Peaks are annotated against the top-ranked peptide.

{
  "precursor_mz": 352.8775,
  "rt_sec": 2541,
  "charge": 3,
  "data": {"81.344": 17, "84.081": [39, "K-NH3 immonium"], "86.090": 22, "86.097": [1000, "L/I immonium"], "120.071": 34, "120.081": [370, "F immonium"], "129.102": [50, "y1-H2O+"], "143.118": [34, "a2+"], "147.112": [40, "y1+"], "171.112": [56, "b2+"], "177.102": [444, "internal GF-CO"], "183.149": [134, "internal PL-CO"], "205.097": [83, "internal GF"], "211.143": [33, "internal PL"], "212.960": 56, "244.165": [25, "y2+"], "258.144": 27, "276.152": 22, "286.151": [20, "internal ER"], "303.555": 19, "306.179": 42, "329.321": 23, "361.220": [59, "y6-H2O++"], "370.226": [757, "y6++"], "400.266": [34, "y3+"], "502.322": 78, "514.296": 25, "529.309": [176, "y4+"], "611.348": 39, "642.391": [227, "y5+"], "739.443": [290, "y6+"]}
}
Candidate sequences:
* LGFPLERPK (confident, 99%)
Molecular formula: C50H81N13O12 | Calculated mass: 1055.6128 Da | Backbone bonds with an ion: 7 of 8 | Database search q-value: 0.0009 | Source protein: Citrate synthase, mitochondrial (CS, Q29RK1) | Taxon: Bos taurus | Observed mass: 1055.611 Da | Cleavage: one end was not made by the enzyme

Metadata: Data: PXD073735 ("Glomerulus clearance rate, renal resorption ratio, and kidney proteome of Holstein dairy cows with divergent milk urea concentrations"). The sample was prepared from Bos taurus. Experimental condition: strain: German Holstein; material: kidney cortex and medulla; medium: total mixed ration, 15% crude protein. Protein cleavage by trypsin. Analysis was carried out on Q Exactive HF.